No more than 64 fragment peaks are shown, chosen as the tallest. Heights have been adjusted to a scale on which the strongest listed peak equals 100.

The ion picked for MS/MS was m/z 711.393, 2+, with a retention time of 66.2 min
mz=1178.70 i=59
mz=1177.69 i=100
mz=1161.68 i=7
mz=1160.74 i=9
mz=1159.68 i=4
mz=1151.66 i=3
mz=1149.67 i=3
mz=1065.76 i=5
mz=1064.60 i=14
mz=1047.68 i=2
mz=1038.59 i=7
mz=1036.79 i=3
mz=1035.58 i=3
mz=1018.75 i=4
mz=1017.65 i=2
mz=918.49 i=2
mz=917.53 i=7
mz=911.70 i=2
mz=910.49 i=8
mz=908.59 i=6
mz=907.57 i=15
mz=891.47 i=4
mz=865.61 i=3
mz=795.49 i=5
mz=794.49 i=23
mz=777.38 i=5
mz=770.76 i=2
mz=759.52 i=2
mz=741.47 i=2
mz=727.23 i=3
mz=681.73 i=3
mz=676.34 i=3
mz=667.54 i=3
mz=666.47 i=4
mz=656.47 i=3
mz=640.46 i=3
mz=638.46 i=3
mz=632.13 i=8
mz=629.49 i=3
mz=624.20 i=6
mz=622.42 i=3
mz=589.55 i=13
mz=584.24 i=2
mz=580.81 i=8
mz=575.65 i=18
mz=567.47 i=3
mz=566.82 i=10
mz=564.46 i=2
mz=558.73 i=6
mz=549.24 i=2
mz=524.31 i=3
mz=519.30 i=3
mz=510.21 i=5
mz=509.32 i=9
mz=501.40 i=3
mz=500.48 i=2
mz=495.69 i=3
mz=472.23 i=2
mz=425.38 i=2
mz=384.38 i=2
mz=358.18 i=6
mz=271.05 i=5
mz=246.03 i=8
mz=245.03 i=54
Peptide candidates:
  AAQLKKNYFLPE | 0.99
Chemical formula: C67H104N16O18
Calculated monoisotopic mass: 1420.7715 Da
Share of listed intensity explained: 59%
From protein: Large ribosomal subunit protein uL4A (rpl402, P35679)
Location: 270-281
Measured neutral mass: 1420.771 Da
Identified fragments: 245.03 y2, 271.05 b3, 358.18 y3, 384.38 b4, 589.55 b10 2+, 622.42 b6-H2O, 640.46 b6, 910.49 y7, 917.53 b8, 918.49 b8 isotope, 1038.59 y8, 1064.60 b9, 1065.76 b9 isotope, 1149.67 a10, 1151.66 y9, 1159.68 b10-H2O, 1160.74 b10-NH3, 1161.68 b10-NH3 isotope, 1177.69 b10, 1178.70 b10 isotope

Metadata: Species of origin: Schizosaccharomyces pombe OY26. The sample: strain: oy26; material: whole cell lysate; extract: in-gel digest with GluC. For digestion, Glu-C was used. Mass spectrometer: LTQ Orbitrap Elite. Fragmentation method: CID. Fragments were measured at unit resolution, so match them within 0.5 m/z.